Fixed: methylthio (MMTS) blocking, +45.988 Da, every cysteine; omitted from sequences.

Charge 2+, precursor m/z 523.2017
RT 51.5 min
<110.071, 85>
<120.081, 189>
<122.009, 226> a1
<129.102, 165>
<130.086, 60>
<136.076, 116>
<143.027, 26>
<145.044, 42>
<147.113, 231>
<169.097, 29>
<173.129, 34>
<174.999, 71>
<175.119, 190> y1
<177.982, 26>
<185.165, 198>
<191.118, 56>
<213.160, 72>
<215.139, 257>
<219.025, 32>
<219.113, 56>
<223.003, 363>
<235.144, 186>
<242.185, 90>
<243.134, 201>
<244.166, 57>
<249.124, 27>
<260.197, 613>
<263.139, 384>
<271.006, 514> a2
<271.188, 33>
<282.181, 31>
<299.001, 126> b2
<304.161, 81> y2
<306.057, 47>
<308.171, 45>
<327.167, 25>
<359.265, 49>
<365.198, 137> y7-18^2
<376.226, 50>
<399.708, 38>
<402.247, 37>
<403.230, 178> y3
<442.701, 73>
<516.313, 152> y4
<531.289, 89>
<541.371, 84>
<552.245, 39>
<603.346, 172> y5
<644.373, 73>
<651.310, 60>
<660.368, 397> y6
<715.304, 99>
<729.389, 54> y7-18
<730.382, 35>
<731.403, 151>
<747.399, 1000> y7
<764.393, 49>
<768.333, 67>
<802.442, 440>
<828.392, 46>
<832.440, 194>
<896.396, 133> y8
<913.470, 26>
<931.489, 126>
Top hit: CCSGSLVER
Assignment confidence: almost certain, 99%
Other candidates: none close
PTMs: only the fixed ones
Formula: C38H68N12O14S4
Mass error: +2.6 ppm
Bond coverage: 8 of 8
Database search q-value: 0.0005
Species: Rattus norvegicus
Observed mass: 1044.389 Da
Stretches of unproven order: none

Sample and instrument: Source organism: Rattus norvegicus. Sample details: strain: BXH6 recombinant inbred; material: liver; genotype: wild type. Digestion of the proteins employed trypsin. Mass spectrometer Orbitrap Exploris 480, fragmentation HCD.